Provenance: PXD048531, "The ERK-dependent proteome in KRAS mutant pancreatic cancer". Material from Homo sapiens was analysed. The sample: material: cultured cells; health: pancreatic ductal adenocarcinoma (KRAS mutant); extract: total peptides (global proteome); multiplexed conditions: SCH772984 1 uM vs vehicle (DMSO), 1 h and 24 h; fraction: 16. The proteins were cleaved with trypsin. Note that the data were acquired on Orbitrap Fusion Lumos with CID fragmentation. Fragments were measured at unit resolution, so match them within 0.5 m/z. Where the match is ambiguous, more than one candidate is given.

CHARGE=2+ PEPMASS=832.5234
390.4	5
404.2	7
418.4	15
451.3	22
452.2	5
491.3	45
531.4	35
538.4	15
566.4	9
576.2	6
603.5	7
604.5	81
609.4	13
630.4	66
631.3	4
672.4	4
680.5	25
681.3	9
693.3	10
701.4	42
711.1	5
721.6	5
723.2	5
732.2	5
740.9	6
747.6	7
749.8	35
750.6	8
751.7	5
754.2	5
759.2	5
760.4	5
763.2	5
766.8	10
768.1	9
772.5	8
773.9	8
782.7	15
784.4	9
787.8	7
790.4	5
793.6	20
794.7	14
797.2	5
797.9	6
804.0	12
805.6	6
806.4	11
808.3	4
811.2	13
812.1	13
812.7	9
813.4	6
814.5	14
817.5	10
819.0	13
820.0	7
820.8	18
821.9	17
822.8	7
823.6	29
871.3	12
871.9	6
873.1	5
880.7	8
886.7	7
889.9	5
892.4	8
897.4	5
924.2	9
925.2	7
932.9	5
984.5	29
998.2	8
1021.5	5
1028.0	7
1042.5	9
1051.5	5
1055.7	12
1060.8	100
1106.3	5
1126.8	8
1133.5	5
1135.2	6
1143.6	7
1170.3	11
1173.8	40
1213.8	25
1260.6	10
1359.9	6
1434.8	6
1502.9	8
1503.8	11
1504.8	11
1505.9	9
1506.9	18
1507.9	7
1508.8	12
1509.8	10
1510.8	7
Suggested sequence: (tmtpro)-WLPAVIAASK(tmtpro) (0.99)
Molecular formula: C67[13C]14H132N14[15N]4O18 | Calculated mass: 1663.0318 Da | Mass error: +0.3 ppm | Cleavages seen: 9 of 9 | From protein: Ubiquitin-like modifier-activating enzyme ATG7 (ATG7, O95352) | Location: 482-491 | Taxon: Homo sapiens
Labelled peaks: 451.3 y1; 452.2 y1 iso1; 491.3 b1; 538.4 y2; 604.5 b2; 609.4 y3; 680.5 y4; 681.3 y4 iso1; 701.4 b3; 772.5 b4; 793.6 y5; 823.6 precursor-H2O²⁺; 984.5 b6; 1055.7 b7; 1060.8 y8; 1126.8 b8; 1173.8 y9; 1213.8 b9